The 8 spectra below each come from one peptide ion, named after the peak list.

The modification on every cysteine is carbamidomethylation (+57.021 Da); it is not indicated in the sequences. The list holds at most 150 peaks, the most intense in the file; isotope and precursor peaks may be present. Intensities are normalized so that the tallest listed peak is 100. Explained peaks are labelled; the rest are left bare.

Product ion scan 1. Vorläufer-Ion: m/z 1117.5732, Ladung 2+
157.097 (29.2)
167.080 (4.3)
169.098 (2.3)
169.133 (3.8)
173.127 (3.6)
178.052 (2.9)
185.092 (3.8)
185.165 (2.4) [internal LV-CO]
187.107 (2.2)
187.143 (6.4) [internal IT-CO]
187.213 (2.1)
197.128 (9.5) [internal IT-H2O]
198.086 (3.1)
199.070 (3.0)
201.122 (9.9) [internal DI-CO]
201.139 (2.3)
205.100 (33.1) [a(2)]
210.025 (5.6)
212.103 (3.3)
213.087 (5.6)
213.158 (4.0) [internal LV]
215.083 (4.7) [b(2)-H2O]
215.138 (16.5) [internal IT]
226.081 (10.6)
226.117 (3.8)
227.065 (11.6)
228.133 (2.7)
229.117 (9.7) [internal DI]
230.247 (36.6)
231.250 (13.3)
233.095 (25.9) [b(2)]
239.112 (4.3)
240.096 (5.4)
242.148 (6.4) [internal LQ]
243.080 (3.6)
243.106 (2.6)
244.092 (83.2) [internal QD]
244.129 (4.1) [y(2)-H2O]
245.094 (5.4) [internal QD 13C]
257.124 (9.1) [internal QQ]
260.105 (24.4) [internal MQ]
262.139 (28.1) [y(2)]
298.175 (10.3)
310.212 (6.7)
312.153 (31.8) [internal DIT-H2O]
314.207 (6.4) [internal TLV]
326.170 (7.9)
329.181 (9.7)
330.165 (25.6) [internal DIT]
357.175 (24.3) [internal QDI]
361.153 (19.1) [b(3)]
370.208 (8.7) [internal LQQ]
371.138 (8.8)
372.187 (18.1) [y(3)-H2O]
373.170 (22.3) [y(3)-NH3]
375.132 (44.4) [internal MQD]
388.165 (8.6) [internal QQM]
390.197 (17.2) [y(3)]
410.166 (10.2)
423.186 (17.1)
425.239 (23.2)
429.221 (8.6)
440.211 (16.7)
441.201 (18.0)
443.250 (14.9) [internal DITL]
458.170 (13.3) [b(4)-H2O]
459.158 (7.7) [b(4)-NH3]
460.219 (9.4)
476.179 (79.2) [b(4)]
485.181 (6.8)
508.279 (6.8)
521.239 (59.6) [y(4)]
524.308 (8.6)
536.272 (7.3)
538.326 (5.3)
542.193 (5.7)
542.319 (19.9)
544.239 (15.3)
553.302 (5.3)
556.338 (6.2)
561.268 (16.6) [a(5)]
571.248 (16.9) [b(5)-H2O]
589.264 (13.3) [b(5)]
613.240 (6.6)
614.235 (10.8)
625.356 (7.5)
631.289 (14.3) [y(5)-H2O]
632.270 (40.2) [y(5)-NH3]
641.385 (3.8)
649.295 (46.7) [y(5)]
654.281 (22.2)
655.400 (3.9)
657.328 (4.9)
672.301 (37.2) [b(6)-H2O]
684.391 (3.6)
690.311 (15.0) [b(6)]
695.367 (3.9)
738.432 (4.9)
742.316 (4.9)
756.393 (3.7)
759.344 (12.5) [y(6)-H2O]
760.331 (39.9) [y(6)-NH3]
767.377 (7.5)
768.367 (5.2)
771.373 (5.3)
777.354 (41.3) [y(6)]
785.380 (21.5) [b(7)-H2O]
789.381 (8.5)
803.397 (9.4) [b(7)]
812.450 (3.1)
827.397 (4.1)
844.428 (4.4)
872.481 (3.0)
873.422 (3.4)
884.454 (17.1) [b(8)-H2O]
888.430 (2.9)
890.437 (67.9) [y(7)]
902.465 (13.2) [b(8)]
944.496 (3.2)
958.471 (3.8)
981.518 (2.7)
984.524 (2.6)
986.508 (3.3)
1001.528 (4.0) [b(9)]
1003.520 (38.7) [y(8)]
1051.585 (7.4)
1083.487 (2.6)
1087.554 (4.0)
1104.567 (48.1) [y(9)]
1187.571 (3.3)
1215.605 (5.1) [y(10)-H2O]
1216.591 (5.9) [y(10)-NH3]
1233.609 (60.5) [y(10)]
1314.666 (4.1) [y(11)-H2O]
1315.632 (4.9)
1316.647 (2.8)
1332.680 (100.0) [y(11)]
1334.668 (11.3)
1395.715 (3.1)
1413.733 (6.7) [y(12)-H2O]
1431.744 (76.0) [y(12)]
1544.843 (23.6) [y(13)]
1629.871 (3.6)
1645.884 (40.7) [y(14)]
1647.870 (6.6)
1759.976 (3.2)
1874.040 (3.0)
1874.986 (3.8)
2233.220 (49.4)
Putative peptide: TMQDITLVVETLLQQMQDK
P(correct): 0.99
Molecular formula: C95H164N24O33S2; Theoretical neutral mass: 2233.1334 Da; Error: -0.7 ppm

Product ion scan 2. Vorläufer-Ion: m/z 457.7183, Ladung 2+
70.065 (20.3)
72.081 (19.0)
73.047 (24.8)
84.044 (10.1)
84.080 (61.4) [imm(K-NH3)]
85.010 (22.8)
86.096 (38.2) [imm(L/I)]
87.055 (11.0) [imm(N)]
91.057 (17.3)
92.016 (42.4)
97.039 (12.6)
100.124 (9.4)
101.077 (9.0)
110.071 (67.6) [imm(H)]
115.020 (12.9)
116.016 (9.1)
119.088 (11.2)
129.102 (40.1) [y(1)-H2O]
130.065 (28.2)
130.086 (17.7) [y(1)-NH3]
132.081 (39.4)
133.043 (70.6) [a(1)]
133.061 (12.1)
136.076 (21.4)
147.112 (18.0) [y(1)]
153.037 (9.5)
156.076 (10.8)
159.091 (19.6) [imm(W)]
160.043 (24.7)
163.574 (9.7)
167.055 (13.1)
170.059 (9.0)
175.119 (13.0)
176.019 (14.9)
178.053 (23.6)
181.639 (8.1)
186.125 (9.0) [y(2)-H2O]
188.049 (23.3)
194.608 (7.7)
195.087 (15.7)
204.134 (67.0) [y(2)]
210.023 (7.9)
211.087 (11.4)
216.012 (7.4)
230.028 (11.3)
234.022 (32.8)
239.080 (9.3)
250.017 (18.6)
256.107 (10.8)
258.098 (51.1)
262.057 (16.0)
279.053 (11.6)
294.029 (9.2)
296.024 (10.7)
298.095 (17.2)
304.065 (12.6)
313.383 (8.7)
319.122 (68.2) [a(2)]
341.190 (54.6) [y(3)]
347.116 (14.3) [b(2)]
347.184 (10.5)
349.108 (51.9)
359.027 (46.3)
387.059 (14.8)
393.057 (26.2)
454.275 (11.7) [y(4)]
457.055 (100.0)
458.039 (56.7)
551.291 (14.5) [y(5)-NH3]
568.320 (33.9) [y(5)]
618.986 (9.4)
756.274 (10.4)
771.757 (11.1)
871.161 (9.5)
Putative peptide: CWNLHGK
P(correct): 0.99
Molecular formula: C40H59N13O10S; Theoretical neutral mass: 913.4229 Da; Error: -0.9 ppm

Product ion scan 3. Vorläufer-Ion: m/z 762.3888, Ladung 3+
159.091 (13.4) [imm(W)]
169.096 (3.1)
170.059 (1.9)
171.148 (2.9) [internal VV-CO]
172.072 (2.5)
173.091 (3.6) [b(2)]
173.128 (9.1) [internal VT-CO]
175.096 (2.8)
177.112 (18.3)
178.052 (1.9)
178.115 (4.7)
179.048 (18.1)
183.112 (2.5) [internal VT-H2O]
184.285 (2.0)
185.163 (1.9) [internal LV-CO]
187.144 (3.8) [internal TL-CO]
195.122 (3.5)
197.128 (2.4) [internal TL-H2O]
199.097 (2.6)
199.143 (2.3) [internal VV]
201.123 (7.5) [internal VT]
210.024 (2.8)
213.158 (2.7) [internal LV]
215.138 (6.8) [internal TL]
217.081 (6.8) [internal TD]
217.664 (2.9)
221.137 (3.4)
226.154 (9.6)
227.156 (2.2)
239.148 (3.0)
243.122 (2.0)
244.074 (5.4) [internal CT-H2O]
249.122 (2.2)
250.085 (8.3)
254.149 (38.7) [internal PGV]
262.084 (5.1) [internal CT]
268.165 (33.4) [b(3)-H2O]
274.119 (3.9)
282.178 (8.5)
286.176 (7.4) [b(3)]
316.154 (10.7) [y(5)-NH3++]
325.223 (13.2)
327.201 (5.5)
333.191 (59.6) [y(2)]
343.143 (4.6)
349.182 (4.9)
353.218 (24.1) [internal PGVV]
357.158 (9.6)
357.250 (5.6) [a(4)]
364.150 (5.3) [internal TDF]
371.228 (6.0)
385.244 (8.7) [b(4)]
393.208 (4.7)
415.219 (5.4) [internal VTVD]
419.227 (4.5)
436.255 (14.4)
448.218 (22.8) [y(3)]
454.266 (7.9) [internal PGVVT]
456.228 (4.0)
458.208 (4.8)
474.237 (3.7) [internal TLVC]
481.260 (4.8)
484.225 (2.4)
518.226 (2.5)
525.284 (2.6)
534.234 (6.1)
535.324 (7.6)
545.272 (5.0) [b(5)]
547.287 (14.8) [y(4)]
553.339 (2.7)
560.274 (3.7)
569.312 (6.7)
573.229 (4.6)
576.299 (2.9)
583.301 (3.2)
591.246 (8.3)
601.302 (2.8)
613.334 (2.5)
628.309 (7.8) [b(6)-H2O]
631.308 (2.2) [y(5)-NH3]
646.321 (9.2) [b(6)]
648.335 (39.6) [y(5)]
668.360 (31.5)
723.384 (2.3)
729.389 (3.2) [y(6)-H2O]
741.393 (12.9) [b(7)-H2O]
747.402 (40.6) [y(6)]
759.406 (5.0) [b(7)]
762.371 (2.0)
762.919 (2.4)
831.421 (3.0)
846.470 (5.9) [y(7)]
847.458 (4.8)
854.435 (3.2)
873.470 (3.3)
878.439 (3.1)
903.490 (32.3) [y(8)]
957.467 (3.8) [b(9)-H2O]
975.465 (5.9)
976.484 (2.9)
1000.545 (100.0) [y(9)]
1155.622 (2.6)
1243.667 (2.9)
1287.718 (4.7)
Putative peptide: ATLVCTITDFYPGVVTVDWK
P(correct): 0.99
Molecular formula: C106H161N23O31S; Theoretical neutral mass: 2284.1450 Da; Error: -0.2 ppm

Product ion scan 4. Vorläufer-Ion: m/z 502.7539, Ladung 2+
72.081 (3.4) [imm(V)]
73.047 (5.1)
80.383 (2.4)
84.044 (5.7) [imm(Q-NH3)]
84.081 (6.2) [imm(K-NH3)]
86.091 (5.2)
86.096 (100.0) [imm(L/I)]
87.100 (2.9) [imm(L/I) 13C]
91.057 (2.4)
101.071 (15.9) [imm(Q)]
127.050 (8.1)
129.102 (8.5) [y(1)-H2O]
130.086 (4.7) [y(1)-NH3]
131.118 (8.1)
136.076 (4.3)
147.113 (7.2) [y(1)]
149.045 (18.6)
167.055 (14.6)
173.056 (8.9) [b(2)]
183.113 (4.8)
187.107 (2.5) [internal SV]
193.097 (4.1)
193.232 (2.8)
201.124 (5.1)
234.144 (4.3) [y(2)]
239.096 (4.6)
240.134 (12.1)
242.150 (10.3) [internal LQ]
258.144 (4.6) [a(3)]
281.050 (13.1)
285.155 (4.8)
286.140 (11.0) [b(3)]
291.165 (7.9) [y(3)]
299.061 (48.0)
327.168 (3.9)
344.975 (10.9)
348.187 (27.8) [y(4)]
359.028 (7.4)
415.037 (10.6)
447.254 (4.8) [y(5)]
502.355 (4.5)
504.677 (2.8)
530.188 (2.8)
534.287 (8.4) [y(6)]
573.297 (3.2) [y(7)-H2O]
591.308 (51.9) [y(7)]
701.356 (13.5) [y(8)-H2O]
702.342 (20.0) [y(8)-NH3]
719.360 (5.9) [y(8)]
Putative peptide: GDLQGSVGGSK
P(correct): 0.99
Molecular formula: C40H69N13O17; Theoretical neutral mass: 1003.4934 Da; Error: -0.2 ppm

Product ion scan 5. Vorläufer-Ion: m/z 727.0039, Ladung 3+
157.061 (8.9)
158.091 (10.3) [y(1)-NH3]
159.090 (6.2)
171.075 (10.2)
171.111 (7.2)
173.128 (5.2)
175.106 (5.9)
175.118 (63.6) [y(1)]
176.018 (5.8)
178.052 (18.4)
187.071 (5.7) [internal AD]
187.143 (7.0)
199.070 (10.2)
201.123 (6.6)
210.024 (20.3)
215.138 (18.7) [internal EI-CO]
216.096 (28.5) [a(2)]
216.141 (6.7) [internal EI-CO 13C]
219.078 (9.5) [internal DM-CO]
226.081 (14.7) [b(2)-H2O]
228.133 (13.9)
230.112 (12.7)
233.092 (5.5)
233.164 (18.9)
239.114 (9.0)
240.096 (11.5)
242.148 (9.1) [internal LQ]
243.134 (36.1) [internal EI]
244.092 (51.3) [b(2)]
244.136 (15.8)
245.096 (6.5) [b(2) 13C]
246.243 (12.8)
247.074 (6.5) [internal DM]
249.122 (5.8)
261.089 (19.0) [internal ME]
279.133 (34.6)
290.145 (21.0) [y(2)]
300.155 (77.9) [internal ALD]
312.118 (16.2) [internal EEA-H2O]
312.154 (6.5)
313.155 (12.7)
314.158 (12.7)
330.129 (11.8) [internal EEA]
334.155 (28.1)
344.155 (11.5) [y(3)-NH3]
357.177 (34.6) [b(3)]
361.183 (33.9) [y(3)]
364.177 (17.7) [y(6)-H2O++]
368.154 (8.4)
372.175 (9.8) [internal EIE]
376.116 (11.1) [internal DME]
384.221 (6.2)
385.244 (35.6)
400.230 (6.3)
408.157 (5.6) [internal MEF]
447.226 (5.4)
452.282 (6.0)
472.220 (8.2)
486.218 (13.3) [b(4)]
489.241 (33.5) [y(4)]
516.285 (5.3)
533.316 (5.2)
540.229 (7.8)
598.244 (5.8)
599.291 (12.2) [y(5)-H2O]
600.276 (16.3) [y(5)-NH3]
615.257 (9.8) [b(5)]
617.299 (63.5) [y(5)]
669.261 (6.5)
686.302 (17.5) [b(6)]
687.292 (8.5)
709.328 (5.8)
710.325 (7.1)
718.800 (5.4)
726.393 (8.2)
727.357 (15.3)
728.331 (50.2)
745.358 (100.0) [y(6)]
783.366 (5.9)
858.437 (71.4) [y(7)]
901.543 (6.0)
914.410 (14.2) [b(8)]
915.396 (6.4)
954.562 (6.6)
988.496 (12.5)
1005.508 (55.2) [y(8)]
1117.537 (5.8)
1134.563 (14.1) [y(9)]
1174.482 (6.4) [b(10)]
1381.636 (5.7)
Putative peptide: NEIEEALDMEFLQQQADR
P(correct): 0.99
Molecular formula: C91H143N25O35S; Theoretical neutral mass: 2177.9899 Da; Error: -0.0 ppm

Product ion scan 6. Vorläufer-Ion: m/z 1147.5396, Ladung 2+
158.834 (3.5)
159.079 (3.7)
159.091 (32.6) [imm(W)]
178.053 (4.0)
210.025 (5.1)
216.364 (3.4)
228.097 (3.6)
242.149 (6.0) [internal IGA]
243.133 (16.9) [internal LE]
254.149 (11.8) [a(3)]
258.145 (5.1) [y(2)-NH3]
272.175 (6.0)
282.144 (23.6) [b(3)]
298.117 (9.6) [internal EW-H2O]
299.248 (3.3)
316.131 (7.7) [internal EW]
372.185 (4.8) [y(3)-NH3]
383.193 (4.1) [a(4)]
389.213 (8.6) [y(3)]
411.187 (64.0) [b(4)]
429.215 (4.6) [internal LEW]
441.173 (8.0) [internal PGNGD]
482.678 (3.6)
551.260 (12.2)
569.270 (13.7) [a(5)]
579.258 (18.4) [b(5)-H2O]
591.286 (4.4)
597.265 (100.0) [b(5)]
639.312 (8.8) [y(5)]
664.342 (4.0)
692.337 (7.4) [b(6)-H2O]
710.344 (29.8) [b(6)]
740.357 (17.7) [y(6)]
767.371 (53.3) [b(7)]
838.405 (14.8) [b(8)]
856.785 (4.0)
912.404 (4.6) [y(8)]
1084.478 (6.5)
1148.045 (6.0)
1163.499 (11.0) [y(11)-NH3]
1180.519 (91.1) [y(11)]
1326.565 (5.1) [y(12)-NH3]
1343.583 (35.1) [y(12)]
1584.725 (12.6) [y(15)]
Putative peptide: (pyro)-QGLEWIGAIYPGNGDTSYNQK
P(correct): 0.99
Molecular formula: C103H148N26O34; Theoretical neutral mass: 2293.0651 Da; Error: -0.2 ppm

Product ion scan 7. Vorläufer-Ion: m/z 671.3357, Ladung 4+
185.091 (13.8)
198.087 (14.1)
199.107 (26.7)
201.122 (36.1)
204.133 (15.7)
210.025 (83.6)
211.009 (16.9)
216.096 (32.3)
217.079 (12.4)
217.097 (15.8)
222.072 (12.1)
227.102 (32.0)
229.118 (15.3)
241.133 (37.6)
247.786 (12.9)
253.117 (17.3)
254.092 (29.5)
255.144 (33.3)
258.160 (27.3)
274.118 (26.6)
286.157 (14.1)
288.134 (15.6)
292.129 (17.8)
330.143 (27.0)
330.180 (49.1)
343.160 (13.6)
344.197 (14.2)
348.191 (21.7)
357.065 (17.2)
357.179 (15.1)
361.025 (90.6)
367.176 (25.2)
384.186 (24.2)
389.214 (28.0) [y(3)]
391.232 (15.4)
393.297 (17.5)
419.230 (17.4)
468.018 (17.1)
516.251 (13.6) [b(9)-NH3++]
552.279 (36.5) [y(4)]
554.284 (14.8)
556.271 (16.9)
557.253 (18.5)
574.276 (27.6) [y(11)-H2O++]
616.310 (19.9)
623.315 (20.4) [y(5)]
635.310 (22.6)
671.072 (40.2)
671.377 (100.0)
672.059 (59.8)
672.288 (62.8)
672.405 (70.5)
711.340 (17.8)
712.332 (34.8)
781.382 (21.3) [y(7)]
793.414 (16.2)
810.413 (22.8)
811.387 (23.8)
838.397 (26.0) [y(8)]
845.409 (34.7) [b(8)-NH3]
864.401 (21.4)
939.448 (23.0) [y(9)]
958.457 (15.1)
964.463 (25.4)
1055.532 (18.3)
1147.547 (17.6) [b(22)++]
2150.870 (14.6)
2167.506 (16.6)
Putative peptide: QTPVHGLEWIGAIDPETGGTAYNQK
P(correct): 0.90
Molecular formula: C119H180N32O39; Theoretical neutral mass: 2681.3085 Da; Error: +1.9 ppm

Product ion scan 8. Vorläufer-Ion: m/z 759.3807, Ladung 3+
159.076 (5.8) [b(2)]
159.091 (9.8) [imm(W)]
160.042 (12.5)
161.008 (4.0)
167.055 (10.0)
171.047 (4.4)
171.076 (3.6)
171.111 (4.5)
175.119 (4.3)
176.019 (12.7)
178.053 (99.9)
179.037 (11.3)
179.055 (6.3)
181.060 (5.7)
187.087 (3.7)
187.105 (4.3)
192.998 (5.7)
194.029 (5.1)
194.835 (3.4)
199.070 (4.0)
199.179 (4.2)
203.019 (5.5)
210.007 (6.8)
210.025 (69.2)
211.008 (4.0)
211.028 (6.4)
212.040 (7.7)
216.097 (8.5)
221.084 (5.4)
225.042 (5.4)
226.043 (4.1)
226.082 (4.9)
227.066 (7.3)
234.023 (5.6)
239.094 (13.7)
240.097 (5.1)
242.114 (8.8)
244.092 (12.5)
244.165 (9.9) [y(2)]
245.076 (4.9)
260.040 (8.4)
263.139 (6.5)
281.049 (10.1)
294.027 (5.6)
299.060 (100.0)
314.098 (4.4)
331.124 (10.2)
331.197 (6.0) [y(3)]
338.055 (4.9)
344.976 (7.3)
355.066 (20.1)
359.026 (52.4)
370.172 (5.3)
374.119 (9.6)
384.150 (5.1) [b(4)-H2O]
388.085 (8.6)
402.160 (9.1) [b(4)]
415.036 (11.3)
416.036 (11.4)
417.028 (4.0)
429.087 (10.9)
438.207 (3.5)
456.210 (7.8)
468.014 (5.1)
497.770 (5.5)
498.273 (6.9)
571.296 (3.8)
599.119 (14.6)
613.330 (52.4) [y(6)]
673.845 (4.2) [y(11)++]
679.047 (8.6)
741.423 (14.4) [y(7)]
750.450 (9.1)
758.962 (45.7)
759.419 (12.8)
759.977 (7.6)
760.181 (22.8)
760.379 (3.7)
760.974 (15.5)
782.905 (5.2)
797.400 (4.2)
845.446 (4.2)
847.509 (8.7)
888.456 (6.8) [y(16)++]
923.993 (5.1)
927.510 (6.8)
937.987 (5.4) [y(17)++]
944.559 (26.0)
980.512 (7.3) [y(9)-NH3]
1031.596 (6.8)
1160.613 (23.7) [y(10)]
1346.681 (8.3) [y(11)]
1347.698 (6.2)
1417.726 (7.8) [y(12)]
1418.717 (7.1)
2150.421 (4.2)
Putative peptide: ASQDVSTAVAWYQQKPGQSPK
P(correct): 0.99
Molecular formula: C100H154N28O33; Theoretical neutral mass: 2275.1233 Da; Error: -1.3 ppm

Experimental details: The analysed material came from Mus musculus. The peptides come from proteins digested with trypsin. Acquired on Q Exactive HF. The peak lists were processed by MaxQuant, which moves fragments of known charge to their 1+ m/z.